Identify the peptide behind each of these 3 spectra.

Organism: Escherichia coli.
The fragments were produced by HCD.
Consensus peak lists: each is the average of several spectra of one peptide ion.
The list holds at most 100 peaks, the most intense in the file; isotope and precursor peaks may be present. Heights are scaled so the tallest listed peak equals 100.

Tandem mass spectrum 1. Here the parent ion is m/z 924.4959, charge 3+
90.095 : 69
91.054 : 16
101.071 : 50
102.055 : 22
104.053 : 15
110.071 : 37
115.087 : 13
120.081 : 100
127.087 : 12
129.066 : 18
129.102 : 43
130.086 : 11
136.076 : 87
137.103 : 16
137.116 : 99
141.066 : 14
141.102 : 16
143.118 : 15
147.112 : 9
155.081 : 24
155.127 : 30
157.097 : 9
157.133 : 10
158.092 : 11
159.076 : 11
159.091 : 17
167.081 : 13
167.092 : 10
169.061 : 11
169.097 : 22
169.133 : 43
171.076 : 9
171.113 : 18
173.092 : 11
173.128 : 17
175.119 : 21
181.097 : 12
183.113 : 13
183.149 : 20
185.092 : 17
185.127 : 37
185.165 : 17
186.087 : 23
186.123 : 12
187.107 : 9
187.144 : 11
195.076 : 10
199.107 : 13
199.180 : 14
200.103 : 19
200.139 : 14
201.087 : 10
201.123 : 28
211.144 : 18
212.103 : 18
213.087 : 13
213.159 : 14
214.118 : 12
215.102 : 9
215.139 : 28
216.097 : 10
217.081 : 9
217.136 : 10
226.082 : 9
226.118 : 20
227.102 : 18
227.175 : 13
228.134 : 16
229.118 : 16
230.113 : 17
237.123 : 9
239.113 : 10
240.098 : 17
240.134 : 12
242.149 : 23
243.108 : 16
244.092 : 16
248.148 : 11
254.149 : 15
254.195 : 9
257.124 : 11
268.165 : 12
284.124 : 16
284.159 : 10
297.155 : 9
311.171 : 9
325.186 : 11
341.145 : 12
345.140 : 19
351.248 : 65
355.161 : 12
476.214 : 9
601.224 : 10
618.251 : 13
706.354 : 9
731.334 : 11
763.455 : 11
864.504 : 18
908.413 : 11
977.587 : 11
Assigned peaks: y1 +K(+8) (155.127) | y2 +V (254.195) | y3 +P (351.248) | y7 (763.455) | y8 +T (864.504) | y9 +L (977.587) | b2 +GQ (186.087) | y1-H2O (137.116) | b2-NH3 (169.061) | b4-H2O^2 (201.123) | a2 (158.092) | imm(Q) (101.071) | imm(E) (102.055) | imm(M) (104.053) | imm(Y) (136.076)
Interpretation: GQK(+8)PGEGYNIQQMLEILTAQNVPVK(+8) (prob. 0.90)

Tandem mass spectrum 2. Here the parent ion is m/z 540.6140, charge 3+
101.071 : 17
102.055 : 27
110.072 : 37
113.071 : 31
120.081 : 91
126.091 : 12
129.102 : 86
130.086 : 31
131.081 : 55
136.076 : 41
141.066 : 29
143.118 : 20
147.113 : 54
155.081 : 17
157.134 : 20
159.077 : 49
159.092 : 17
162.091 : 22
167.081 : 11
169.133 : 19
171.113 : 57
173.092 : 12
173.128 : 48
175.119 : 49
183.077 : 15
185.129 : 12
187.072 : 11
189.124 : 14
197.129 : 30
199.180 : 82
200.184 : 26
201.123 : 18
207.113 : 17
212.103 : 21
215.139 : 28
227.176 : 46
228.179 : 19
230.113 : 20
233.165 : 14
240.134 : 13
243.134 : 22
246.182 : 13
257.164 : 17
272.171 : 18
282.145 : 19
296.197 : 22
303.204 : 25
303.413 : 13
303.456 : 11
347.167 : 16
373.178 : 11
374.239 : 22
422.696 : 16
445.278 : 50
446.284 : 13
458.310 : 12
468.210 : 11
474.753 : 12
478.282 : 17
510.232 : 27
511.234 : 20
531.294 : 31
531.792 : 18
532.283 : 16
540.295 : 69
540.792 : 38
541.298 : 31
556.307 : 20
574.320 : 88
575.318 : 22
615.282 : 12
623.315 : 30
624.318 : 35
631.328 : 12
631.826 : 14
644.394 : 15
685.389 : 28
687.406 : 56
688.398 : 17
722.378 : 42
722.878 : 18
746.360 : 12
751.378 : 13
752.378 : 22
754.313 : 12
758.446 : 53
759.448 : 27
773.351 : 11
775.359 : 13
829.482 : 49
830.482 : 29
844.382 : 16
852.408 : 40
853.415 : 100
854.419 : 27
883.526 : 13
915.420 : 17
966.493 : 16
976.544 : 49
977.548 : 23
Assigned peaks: y1 +K (147.113) | y2 +V (246.182) | y3 +G (303.204) | y4 +A (374.239) | y5 +A (445.278) | y6 +E (574.320) | y7 +L (687.406) | y8 +A (758.446) | y9 +A (829.482) | y10 +F (976.544) | b2 +GT (159.077) | b3 +A (230.113) | y1-H2O (129.102) | y1-NH3 (130.086) | y6-H2O (556.307) | y14-H2O^2 (722.378) | b2-H2O (141.066) | b3-H2O (212.103) | b7-H2O (773.351) | b8-H2O (844.382) | b8-H2O^2 (422.696) | b9-H2O (915.420) | b12-NH3^2 (615.282) | a2 (131.081) | imm(E) (102.055) | imm(F) (120.081) | imm(K(ac)-NH3) (126.091) | imm(K(ac)) (143.118) | y5 13C (446.284) | y6 13C (575.318) | y14-H2O^2 13C (722.878) | y8 13C (759.448) | y9 13C (830.482) | y10 13C (977.548)
Interpretation: GTADEK(ac)FAALEAAGVK (prob. 0.98)

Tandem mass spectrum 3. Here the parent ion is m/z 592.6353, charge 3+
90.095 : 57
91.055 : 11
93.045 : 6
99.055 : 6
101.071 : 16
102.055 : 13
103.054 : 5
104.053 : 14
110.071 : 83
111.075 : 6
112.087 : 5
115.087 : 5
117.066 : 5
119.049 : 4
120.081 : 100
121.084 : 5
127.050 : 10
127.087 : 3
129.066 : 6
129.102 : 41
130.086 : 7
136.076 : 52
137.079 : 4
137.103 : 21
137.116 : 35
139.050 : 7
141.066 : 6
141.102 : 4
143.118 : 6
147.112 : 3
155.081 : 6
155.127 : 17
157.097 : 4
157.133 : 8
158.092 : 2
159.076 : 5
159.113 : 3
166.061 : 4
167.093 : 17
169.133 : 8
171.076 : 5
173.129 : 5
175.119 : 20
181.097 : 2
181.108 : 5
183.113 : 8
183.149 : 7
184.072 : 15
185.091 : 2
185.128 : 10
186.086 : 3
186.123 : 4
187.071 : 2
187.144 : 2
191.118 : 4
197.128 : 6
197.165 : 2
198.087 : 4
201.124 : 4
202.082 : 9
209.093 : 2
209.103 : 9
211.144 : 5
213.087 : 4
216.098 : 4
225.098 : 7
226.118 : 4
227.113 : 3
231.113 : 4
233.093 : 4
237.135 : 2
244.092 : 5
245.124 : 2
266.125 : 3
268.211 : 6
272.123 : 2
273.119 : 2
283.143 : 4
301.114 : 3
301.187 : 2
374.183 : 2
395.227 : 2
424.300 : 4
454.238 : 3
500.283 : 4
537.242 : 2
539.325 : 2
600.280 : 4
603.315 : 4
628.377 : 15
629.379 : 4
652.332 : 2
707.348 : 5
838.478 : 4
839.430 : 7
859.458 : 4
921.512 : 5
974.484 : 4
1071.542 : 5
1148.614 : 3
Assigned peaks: y1 +K(+8) (155.127) | y2 +L (268.211) | y4 +GV (424.300) | y5 +D (539.325) | y11 (1148.614) | b3 +GSG (202.082) | b4 +A (273.119) | y1-H2O (137.116) | b2-H2O (127.050) | b3-H2O (184.072) | a2 (117.066) | a4 (245.124) | SGA-H2O internal (198.087) | SGA internal (216.098) | DGV internal (272.123) | QDG internal (301.114) | imm(Q) (101.071) | imm(H) (110.071) | imm(F) (120.081) | imm(H) 13C (111.075) | imm(F) 13C (121.084)
Interpretation: GSGAFAHSSGIHQDGVLK(+8) (prob. 0.90)